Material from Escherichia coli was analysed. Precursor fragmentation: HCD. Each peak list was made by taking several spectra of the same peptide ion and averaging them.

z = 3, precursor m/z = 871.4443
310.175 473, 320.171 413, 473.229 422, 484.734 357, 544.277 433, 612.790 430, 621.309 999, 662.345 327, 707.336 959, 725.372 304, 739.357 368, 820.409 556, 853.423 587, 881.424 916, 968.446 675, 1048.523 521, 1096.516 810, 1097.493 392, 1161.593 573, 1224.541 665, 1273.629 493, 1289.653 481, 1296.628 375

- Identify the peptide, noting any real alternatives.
  RYPFGPYSQQVQLDLIYAYYK
Certainty: 99%
Alternatives: none found

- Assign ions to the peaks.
  310.175 [y2]; 320.171 [b2]; 473.229 [y3]; 484.734 [b8++]; 544.277 [y4]; 612.790 [b10++]; 621.309 [b5]; 662.345 [b11++]; 707.336 [y5]; 820.409 [y6]; 853.423 [a7]; 881.424 [b7]; 968.446 [b8]; 1048.523 [y8]; 1096.516 [b9]; 1161.593 [y9]; 1224.541 [b10]; 1289.653 [y10]